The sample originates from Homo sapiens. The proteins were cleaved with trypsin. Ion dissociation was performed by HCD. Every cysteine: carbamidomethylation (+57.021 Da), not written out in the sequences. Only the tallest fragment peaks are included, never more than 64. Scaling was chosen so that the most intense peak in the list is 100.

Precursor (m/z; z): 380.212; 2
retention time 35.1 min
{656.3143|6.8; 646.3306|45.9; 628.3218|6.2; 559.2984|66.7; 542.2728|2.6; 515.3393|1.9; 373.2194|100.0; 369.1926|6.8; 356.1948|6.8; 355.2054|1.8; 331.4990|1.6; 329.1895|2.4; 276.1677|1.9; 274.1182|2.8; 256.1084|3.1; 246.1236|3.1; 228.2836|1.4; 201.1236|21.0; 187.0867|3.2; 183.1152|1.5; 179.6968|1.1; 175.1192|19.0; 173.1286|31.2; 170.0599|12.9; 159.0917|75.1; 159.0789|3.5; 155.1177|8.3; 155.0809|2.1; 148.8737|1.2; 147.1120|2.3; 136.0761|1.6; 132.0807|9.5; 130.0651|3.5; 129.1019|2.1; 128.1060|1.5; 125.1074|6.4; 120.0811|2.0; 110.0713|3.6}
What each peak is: y1 at 175.1192; y2 at 276.1677; y3 at 373.2194; y4 at 559.2984; y5 at 646.3306; b2 at 201.1236; y3-H2O at 355.2054; y3-NH3 at 356.1948; y4-NH3 at 542.2728; y5-H2O at 628.3218; b2-H2O at 183.1152; b3-H2O at 369.1926; a2 at 173.1286; internal SW-CO at 246.1236; internal SW-H2O at 256.1084; internal SW at 274.1182; Imm-W at 159.0917
What it could be:
- LSWPTR, near certain, 99%
Modifications: none | Formula: C35H54N10O9 | Calculated mass: 758.4075 Da | Share of listed intensity explained: 83% | Bonds covered: 5 of 5 | Source protein: Inositol-3-phosphate synthase 1 (ISYNA1, Q9NPH2) | Precursor neutral mass: 758.409 Da | Order not fixed by the main ion series: none